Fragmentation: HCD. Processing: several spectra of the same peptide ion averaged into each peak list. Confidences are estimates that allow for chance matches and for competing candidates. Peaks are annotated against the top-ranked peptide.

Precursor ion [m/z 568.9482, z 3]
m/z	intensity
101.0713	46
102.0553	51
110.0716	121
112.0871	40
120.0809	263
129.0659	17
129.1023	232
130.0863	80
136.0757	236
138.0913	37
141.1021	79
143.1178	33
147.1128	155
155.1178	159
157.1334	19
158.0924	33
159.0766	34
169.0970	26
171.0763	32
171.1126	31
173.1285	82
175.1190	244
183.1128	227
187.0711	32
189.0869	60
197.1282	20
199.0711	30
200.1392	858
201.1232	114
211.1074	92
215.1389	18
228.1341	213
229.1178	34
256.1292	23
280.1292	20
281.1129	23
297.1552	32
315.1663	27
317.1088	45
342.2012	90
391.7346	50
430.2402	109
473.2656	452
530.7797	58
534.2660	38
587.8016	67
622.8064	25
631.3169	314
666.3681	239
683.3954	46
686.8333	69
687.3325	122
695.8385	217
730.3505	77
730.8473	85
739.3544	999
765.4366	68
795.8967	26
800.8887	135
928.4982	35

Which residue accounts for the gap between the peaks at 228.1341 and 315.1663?
Gap of 87.0322 observed, consistent with residue mass 87.0320 for serine (S).

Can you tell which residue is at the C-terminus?
Arginine, written R.

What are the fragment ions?
- 102.0553: immonium E
- 112.0871: immonium R-NH3
- 136.0757: immonium Y
- 141.1021: int(PA-CO)
- 158.0924: y_1-NH3
- 159.0766: int(AS)
- 169.0970: int(PA)
- 173.1285: int(LS-CO)
- 175.1190: y_1
- 183.1128: int(LS-H2O)
- 197.1282: int(VP)
- 200.1392: a_2
- 201.1232: int(LS)
- 211.1074: b_2-NH3
- 228.1341: b_2
- 256.1292: int(PAS)
- 297.1552: b_3-H2O
- 315.1663: b_3
- 317.1088: int(SND)
- 342.2012: y_6++
- 391.7346: y_7++
- 430.2402: y_4
- 473.2656: y_8++
- 530.7797: y_9++
- 587.8016: y_10++
- 622.8064: y_11-NH3++
- 631.3169: y_11++
- 666.3681: y_6-NH3
- 683.3954: y_6
- 686.8333: b_12++
- 695.8385: y_12++
- 730.3505: y_13-H2O++
- 730.8473: y_13-NH3++
- 739.3544: y_13++
- 765.4366: y_7-NH3
- 795.8967: y_14++
- 928.4982: y_8-NH3

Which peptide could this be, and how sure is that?
NLSESNDYVPRPASR, probability 99%

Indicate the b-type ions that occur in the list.
b2, b3 and b12.

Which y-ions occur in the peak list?
y1, y4, y6, y7, y8, y9, y10, y11, y12, y13 and y14.

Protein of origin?
tRNA (guanine-N(7)-)-methyltransferase (trmB, P0A8I5), residues 200 to 214.

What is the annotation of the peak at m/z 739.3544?
That's y_13++ at m/z 739.3544, in other words the last 13 residues (SESNDYVPRPASR), charge 2+.